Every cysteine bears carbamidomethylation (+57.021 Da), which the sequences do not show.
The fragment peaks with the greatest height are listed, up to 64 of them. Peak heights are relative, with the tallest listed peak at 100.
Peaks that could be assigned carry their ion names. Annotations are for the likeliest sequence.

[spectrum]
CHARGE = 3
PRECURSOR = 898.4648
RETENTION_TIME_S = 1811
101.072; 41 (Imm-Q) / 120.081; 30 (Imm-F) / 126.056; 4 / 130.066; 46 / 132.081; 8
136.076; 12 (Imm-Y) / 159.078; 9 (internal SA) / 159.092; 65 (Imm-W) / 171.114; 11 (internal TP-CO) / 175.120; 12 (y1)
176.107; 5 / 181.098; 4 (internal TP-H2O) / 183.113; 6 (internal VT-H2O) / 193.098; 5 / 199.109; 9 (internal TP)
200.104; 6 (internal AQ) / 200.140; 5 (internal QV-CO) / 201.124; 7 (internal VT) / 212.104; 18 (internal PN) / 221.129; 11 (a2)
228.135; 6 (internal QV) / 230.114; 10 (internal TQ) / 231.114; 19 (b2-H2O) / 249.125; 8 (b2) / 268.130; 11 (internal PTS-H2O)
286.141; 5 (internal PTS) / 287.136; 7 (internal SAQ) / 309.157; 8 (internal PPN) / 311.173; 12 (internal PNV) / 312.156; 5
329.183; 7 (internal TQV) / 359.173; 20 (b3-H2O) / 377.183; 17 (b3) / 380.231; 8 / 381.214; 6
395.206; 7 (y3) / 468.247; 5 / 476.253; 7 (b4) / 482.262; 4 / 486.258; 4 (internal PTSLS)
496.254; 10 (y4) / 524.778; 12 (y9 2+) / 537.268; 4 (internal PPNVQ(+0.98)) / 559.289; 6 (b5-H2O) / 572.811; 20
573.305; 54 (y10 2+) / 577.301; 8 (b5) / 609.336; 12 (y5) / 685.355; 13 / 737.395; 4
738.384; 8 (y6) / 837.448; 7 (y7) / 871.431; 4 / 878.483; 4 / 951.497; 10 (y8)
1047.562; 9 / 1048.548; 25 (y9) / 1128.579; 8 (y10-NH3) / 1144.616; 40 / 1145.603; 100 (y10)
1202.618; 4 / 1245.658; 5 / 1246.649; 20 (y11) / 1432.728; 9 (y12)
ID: FTQVTPTSLSAQWTPPNVQ(+0.98)LTGYR
Assignment confidence: fairly confident
Other possibilities: FTQVTPTSLSAQWTPPN(+0.98)VQLTGYR - doubtful
Positional isomers that this scan does not fully resolve.
Mods: deamidation on Q19
Formula: C122H185N31O38
Monoisotopic mass: 2692.3497 Da
Precursor error: +8.5 ppm
Matched intensity: 77%
Protein: Fibronectin (FN1, P02751)
Residues: 1821-1844
Order not shown by the fragments: F1-T2, P6-Q12, G22-Y23

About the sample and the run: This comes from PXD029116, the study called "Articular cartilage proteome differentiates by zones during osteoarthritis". Derived from Homo sapiens. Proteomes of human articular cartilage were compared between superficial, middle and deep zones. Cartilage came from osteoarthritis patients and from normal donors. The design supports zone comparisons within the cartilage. Recorded for this sample: material: articular cartilage; extract: deep zone. Protease for the digest: trypsin. Mass spectrometer used: Q Exactive.